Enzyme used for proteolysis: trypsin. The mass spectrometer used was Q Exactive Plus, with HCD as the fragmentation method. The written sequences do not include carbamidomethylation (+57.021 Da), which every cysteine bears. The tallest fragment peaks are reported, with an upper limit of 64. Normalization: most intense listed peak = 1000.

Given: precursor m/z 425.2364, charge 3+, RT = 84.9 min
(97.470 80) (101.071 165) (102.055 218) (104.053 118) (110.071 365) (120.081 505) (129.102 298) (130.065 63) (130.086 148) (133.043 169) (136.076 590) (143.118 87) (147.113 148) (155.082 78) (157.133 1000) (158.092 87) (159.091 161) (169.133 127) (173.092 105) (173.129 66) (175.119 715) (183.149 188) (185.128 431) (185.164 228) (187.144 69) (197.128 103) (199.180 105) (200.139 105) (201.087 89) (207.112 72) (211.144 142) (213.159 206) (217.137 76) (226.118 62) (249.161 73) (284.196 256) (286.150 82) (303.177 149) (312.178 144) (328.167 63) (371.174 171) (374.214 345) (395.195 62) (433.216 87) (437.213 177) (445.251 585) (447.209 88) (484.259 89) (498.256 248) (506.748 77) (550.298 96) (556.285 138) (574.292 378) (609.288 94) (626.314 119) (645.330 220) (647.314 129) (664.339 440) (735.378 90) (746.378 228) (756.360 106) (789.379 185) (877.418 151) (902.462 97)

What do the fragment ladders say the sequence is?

Precursor: m/z 425.2364; charge: 3+; neutral mass: 1272.687 Da.

From a start of water plus a proton (19.018), the y ions read from the C-terminal end:
y1 175.119: +156.101 = R
y2 303.177: +128.058 = Q
y3 374.214: +71.037 = A
y4 445.251: +71.037 = A
y5 574.292: +129.041 = E
y6 645.330: +71.038 = A
y7 746.378: +101.048 = T
y8 877.418: +131.040 = M
MH+ - last y ion: 396.28 = an unresolved gap

b ladder as read from the N-terminus, with a proton (1.007) as the base:
b2 185.128: +184.121 = a gap that could be A + L/I
b3 284.196: +99.068 = V

Across the two ladders, b 284.196 to the complement of y 877.418: 113.09 = L/I

Partial sequence: <gap 184.121>VLMTAEAAQR. Any L could be I.

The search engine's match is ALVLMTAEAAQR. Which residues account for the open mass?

184.121 = AL (calculated 184.121)
The peptide's calculated mass is 1272.686 Da.

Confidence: 99%
Fragment matches:
101.07  imm(Q)
102.06  imm(E)
104.05  imm(M)
157.13  a(2)
158.09  y(1)-NH3
175.12  y(1)
185.13  b(2)
284.20  b(3)
286.15  y(2)-NH3
303.18  y(2)
374.21  y(3)
445.25  y(4)
556.29  y(5)-H2O
574.29  y(5)
645.33  y(6)
746.38  y(7)
877.42  y(8)